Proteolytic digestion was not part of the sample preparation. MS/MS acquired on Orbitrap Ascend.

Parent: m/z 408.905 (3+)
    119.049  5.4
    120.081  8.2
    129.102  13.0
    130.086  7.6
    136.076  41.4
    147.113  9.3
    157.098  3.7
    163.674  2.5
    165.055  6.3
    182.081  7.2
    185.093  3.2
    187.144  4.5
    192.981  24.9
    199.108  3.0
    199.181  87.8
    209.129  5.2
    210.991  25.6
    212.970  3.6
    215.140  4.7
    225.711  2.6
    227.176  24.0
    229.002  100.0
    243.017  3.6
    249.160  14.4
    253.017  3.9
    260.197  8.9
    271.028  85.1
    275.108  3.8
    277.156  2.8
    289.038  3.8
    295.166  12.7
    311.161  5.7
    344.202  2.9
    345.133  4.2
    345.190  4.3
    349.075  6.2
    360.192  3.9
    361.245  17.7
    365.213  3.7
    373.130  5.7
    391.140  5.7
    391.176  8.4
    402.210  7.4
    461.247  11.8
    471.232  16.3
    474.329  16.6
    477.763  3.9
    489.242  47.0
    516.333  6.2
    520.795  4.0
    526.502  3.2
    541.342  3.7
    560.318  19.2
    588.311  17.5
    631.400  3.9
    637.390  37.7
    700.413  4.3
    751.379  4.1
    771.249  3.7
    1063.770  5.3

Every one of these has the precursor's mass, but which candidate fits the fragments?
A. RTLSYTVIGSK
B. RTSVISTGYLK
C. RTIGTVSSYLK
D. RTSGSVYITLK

D

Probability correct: 99%
Peak identities: {"y1": 147.113, "y2": 260.197, "y3": 361.245, "y4": 474.329, "y5": 637.390, "b3": 345.190, "b4": 402.210, "b5": 489.242, "b6": 588.311, "b7": 751.379, "y1-H2O": 129.102, "y1-NH3": 130.086, "b5-H2O": 471.232, "a5": 461.247, "a6": 560.318, "imm(Y)": 136.076}